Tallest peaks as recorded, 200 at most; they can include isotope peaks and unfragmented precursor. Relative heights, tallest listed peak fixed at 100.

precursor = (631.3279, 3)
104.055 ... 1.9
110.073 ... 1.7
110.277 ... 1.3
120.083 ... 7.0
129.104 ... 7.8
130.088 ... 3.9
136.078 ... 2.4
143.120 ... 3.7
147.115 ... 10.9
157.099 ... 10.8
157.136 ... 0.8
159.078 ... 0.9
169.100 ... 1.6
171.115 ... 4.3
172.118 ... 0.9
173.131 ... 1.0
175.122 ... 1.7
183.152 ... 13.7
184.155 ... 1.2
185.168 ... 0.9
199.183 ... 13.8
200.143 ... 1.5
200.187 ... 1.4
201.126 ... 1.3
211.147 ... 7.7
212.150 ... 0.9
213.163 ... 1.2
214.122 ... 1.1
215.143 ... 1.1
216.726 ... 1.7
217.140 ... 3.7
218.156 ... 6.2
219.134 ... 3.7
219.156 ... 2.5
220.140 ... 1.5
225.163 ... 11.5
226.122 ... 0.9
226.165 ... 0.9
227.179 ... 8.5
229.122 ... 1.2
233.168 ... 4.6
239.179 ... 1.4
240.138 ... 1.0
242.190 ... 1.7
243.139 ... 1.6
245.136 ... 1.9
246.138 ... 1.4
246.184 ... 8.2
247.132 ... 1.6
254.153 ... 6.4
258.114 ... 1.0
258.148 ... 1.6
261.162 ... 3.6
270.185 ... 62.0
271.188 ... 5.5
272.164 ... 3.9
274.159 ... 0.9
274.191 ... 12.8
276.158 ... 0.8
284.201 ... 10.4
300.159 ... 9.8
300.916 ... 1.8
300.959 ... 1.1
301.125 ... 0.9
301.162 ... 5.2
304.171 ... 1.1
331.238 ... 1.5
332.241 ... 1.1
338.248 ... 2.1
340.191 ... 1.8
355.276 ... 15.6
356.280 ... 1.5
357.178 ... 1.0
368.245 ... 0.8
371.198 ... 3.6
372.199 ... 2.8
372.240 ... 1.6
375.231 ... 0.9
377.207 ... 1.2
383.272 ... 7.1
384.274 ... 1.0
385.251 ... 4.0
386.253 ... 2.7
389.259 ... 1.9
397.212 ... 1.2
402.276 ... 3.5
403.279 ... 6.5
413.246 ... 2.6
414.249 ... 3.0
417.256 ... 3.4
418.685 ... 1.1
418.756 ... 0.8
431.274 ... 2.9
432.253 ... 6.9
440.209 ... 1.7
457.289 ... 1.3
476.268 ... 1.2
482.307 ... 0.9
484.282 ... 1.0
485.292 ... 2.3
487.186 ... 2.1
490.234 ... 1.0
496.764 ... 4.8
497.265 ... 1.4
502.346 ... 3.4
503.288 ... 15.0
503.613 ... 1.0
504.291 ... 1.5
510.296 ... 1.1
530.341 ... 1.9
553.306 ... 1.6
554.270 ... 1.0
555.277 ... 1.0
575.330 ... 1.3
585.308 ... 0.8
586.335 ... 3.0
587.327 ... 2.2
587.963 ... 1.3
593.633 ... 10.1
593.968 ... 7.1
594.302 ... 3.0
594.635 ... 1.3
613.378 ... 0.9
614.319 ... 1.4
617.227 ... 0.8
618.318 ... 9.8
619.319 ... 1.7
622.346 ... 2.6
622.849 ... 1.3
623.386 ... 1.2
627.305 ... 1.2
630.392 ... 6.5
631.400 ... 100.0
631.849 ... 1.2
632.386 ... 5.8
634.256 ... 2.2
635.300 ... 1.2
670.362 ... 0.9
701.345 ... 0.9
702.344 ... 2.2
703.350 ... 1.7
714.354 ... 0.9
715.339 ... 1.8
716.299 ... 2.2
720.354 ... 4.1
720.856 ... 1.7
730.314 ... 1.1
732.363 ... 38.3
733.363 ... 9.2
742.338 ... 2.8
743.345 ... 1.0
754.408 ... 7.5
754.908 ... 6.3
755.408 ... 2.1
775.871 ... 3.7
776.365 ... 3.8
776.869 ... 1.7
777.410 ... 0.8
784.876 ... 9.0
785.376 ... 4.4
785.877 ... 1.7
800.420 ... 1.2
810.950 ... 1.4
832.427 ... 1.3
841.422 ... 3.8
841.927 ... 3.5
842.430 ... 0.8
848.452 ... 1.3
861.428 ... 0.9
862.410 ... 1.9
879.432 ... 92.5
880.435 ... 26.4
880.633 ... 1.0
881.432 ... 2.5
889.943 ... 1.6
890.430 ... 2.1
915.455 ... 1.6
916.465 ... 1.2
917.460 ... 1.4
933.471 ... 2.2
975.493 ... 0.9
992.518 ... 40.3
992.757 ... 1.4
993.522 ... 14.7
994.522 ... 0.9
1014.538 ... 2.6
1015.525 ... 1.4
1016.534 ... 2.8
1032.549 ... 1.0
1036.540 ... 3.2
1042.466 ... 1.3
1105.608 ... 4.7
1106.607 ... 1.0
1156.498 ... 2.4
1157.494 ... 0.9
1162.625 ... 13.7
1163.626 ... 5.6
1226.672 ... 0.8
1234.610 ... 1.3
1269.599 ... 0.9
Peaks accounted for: 147.115: y1+ | 276.158: y2+ | 377.207: y3+ | 627.305: y5+ | 742.338: y6+ | 440.209: y7++ | 1042.466: y8+ | 1156.498: y9+ | 1269.599: y10+ | 635.300: y10++ | 720.354: y12++ | 784.876: y13++ | 841.422: y14++ | 889.943: y15++ | 593.633: y15+++ | 211.147: b2+ | 510.296: b5+ | 623.386: b6+ | 129.104: y1-H2O+ | 130.088: y1-NH3+ | 258.148: y2-H2O+ | 775.871: y13-H2O++ | 183.152: a2+ | 482.307: a5+ | 110.073: immonium H | 136.078: immonium Y | 184.155: a2+ iso1 | 212.150: b2+ iso1 | 593.968: y15+++ iso1 | 594.302: y15+++ iso2 | 594.635: y15+++ iso3 | 720.856: y12++ iso1 | 743.345: y6+ iso1 | 776.365: y13-H2O++ iso1 | 776.869: y13-H2O++ iso2 | 785.376: y13++ iso1 | 785.877: y13++ iso2 | 841.927: y14++ iso1 | 842.430: y14++ iso2 | 1157.494: y9+ iso1
Likeliest peptide: IPIEGLLNYHDSYTEK (90%)
Modified residues: none
Formula: C86H130N20O28
Theoretical neutral mass: 1890.9363 Da
Precursor mass error: +13.5 ppm
Cleavages seen: 14 of 15
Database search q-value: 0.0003
Stretches of unproven order: S12-Y13
Likely co-fragmented peptide: VGLLFNDAGEVK, charge 2, m/z 631.35; its peaks: 157.099: b2+ | 246.184: y2+ | 270.185: b3+ | 375.231: y3+ | 383.272: b4+ | 432.253: y4+ | 503.288: y5+ | 530.341: b5+ | 618.318: y6+ | 732.363: y7+ | 879.432: y8+ | 992.518: y9+ | 1105.608: y10+ | 1162.625: y11+

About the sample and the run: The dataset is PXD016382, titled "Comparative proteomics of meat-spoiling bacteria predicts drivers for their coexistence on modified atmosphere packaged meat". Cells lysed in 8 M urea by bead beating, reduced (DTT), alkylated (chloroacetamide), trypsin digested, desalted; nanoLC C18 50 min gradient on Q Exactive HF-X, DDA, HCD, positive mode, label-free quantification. Sample details: material: bacterial cells; medium: meat simulation medium; time: exponential growth phase. The protease used was trypsin. Mass spectrometer: Q Exactive HF-X. Fragmentation method: HCD.